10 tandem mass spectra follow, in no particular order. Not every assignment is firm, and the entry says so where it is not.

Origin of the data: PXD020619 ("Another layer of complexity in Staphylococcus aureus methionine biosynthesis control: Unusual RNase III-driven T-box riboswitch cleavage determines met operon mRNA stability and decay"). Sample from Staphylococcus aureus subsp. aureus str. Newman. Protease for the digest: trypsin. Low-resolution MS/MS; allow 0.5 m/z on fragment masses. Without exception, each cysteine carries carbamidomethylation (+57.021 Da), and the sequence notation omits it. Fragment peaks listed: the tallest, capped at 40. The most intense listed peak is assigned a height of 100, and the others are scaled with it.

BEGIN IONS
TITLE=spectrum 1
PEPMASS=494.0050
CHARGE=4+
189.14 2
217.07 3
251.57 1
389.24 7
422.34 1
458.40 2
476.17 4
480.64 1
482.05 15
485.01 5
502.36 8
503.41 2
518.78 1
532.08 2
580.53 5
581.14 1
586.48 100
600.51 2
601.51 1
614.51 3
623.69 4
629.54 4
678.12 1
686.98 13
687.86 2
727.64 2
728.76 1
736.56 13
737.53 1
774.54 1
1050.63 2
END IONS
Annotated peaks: {"586.48": "y14+++", "686.98": "b11++", "736.56": "b12++", "502.36": "y4", "389.24": "y3", "629.54": "y15+++", "217.07": "b2", "189.14": "a2", "532.08": "y13+++", "600.51": "y10++", "503.41": "y4 isotope"}
Top hit: SEYHEQYLK[+8.0142]DAVLSFK[+8.0142] (99%)
PTMs: a heavy SILAC label on K9 and a heavy SILAC label on K16
Precursor mass error: -0.2 ppm
Cleavages seen: 7 of 15

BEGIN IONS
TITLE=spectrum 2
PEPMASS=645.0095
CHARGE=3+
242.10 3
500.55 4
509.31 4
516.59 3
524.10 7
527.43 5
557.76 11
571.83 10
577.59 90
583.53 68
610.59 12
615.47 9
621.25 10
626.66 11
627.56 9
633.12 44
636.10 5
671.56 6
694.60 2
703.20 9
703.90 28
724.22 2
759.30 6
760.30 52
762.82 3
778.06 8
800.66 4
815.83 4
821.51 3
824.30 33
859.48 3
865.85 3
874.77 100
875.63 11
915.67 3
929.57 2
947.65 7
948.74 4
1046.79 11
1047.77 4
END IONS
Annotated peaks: {"874.77": "y15++ or b16++", "760.30": "y13++", "824.30": "y14++", "703.90": "y12++", "1046.79": "b9", "615.47": "y16-H2O+++", "527.43": "b5", "1047.77": "b9 isotope", "509.31": "b5-H2O", "724.22": "y7"}
Top hit: ALTQLNYELYSTGGTK[+8.0142]R[+10.0083] (90%)
PTMs: a heavy SILAC label on K16 and a heavy SILAC label on R17
Precursor mass error: -0.3 ppm
Cleavages seen: 5 of 16

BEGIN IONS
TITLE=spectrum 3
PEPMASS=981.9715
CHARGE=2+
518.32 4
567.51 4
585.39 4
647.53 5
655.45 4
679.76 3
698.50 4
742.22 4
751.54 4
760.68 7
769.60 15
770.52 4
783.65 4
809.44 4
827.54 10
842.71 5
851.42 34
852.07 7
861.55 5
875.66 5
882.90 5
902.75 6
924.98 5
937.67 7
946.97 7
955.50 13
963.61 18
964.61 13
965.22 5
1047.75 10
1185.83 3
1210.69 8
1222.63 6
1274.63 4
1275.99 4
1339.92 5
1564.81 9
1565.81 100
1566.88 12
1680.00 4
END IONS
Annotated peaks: {"1565.81": "y12", "851.42": "y13++", "1566.88": "y12 isotope", "1047.75": "y8", "1210.69": "y9", "760.68": "y6", "1339.92": "y10", "861.55": "y7", "647.53": "y5", "783.65": "y12++", "518.32": "y4", "1185.83": "b9-H2O"}
Top hit: NFK[+8.0142]PEEYWTIEGEFR[+10.0083] (99%)
PTMs: a heavy SILAC label on K3 and a heavy SILAC label on R15
Precursor mass error: +0.3 ppm
Cleavages seen: 9 of 14

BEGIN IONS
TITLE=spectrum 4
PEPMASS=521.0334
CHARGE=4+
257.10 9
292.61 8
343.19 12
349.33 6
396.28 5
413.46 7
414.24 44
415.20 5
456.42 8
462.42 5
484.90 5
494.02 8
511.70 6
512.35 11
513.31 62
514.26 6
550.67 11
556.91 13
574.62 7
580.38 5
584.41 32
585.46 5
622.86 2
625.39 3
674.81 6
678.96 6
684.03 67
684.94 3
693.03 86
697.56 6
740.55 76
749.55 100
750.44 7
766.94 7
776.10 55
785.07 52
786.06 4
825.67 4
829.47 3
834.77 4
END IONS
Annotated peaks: {"749.55": "b14++", "693.03": "b13++", "740.55": "b14-H2O++", "684.03": "b13-H2O++", "513.31": "y5", "776.10": "b15-H2O++", "785.07": "b15++", "414.24": "y4", "584.41": "y6", "556.91": "b16+++", "343.19": "y3", "257.10": "y5++", "292.61": "y6++", "494.02": "b14-H2O+++", "514.26": "y5 isotope", "697.56": "y7", "349.33": "y7++", "585.46": "y6 isotope", "396.28": "y4-H2O", "415.20": "y4 isotope"}
Top hit: EADHTLLLHAGPEIAVASTK[+8.0142] (90%)
PTMs: a heavy SILAC label on K20
Precursor mass error: +0.0 ppm
Cleavages seen: 5 of 19

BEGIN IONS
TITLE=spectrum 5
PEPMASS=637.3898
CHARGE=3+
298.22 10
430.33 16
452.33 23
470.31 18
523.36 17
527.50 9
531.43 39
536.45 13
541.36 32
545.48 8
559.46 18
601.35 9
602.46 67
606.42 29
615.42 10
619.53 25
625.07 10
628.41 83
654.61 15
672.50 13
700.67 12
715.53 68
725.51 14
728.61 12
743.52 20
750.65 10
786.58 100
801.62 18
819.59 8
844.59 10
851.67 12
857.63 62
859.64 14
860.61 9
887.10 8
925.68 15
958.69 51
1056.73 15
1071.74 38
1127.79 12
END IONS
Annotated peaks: none made
Top hit: none found

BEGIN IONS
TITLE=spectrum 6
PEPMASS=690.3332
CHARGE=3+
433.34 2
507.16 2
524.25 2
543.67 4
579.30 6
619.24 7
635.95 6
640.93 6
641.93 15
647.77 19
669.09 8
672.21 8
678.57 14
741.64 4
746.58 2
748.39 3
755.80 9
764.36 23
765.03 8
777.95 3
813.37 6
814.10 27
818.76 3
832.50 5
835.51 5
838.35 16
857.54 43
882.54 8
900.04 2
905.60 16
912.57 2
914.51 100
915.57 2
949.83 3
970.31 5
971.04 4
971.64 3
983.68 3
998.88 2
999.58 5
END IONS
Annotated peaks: {"914.51": "y16++", "857.54": "y15++", "814.10": "y14++", "764.36": "y13++", "647.77": "y17+++", "905.60": "y16-H2O++", "755.80": "y13-NH3++ or y13-H2O++", "619.24": "y5", "635.95": "y11++", "579.30": "y10++", "999.58": "y18++", "835.51": "y7", "971.04": "y17++", "543.67": "y9++", "748.39": "y6", "983.68": "b10", "912.57": "b9", "524.25": "b6-H2O"}
Top hit: AGINSVQELADK[+8.0142]SEADM[+15.9949]MK[+8.0142] (50%) / AGINSVQELADK[+8.0142]SEADMM[+15.9949]K[+8.0142] (45%)

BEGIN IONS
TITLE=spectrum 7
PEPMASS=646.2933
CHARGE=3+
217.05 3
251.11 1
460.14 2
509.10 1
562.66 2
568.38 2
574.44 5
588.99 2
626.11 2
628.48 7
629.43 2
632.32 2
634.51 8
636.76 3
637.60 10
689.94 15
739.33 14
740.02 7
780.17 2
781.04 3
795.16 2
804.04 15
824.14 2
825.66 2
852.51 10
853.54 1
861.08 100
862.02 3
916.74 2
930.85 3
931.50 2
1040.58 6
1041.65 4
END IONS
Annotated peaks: {"861.08": "y14++", "804.04": "y13++", "689.94": "y11++", "739.33": "y12++", "637.60": "b11-H2O++", "628.48": "y5-H2O", "574.44": "y14+++", "217.05": "b2", "460.14": "b4", "629.43": "y5-H2O isotope"}
Top hit: SENEVDDMIEEPEK[+8.0142]EK[+8.0142] (90%)
PTMs: a heavy SILAC label on K14 and a heavy SILAC label on K16
Precursor mass error: -0.5 ppm
Cleavages seen: 4 of 15

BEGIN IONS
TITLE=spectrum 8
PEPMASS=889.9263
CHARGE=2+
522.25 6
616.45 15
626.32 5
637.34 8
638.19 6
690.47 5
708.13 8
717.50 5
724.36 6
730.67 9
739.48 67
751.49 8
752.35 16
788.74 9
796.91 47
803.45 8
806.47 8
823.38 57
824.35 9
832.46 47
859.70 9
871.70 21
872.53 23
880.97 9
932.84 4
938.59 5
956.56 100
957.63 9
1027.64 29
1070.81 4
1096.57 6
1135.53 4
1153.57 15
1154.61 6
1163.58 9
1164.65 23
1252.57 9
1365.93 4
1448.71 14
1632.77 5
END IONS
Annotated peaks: {"956.56": "y9", "739.48": "y14++", "823.38": "b8", "832.46": "y16++", "796.91": "y15++", "1027.64": "y10", "1164.65": "y11", "752.35": "b7", "616.45": "y6", "1448.71": "b14", "1163.58": "b11", "957.63": "y9 isotope", "880.97": "p-H2O++", "730.67": "y14-H2O++", "824.35": "b8 isotope", "859.70": "y8", "806.47": "b8-NH3", "724.36": "a7", "938.59": "y9-H2O", "1632.77": "b16", "1135.53": "a11"}
Top hit: DAN[+0.9840]GQQHAPGWGLDALK (95%)
PTMs: deamidation on N3
Precursor mass error: -0.2 ppm
Cleavages seen: 10 of 16

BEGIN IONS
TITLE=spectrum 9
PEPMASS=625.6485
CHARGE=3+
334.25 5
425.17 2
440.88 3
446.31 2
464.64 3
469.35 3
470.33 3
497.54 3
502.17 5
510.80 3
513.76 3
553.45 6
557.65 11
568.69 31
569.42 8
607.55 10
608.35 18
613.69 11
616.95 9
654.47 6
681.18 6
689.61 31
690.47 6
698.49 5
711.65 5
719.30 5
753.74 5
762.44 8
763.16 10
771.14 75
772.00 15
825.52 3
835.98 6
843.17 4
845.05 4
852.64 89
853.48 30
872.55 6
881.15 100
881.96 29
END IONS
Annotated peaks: {"771.14": "y14++", "607.55": "y11++", "762.44": "y14-H2O++", "553.45": "y5", "654.47": "y6", "334.25": "b3", "845.05": "y15++"}
Top hit: DAFQEADILSMTSPITK[+8.0142] (45%) / none of these (55%)

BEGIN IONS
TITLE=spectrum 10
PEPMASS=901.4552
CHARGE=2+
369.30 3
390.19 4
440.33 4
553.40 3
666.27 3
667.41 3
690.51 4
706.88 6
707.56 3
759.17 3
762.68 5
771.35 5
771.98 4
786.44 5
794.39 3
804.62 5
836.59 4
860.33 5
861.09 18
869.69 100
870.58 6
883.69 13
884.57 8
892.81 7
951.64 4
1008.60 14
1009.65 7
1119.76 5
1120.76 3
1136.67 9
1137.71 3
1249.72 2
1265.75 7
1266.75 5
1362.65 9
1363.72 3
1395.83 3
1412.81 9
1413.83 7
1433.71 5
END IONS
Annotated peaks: {"1008.60": "y9", "1136.67": "y10", "1412.81": "y12", "1362.65": "b11", "1265.75": "y11", "1413.83": "y12 isotope", "1009.65": "y9 isotope", "706.88": "y12++", "786.44": "y7-H2O", "804.62": "y7", "1433.71": "b12", "1266.75": "y11 isotope", "1119.76": "y10-NH3", "690.51": "y6", "390.19": "b3", "951.64": "y8", "440.33": "y4", "794.39": "b6", "1137.71": "y10 isotope", "369.30": "y3", "1120.76": "y10-NH3 isotope", "1363.72": "b11 isotope", "666.27": "b5", "553.40": "y5", "1395.83": "y12-NH3", "1249.72": "b10"}
Top hit: M[+15.9949]LEFEQGFNHLATLK[+8.0142] (99%)
PTMs: oxidation on M1 and a heavy SILAC label on K15
Precursor mass error: -0.1 ppm
Cleavages seen: 10 of 14